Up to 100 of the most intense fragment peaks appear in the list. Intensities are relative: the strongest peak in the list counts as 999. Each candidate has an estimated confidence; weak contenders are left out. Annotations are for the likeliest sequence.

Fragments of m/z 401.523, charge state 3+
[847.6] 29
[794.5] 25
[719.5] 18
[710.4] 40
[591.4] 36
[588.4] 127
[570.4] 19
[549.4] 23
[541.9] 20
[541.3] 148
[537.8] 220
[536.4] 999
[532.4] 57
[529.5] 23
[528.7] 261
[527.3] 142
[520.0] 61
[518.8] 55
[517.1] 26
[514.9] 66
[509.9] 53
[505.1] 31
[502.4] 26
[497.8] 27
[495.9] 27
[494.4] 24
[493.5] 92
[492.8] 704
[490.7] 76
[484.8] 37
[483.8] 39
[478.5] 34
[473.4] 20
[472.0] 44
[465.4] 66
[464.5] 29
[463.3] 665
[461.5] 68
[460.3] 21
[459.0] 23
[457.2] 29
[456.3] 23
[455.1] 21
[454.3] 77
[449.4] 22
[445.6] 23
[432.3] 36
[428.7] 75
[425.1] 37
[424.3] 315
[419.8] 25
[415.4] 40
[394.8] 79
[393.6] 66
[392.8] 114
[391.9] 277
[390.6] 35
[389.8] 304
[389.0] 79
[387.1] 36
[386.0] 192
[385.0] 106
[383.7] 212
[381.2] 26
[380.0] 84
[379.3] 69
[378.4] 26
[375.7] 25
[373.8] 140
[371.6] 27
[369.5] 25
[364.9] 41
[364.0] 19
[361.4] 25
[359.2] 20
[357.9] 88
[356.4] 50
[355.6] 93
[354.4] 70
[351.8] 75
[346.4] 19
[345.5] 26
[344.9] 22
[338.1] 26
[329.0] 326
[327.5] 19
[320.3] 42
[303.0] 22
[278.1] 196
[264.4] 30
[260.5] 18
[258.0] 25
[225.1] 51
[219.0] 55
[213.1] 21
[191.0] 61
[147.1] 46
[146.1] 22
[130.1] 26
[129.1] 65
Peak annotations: {"y1": 147.1, "y2": 278.1, "y5": 710.4, "y5^2+": 355.6, "y6^2+": 424.3, "y7^2+": 492.8, "y7^3+": 329.0, "y8^2+": 536.4, "y8^3+": 357.9, "b2": 219.0, "b7^2+": 463.3, "b8^2+": 528.7, "y8-H2O^2+": 527.3, "b6-H2O^2+": 389.8}
Putative peptide: MSHHFREMK [very high]
Modified residues: none
Chemical formula: C51H79N17O13S2
Calculated mass: 1201.5485 Da
Intensity explained: 48%
Bonds covered: 6 of 8
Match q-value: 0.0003
Order not shown by the fragments: F5-E7

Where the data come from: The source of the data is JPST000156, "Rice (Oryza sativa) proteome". Species of origin: Oryza sativa. Enzyme: trypsin. Recorded on LTQ Orbitrap. Expect fragment mass errors of up to 0.5 m/z.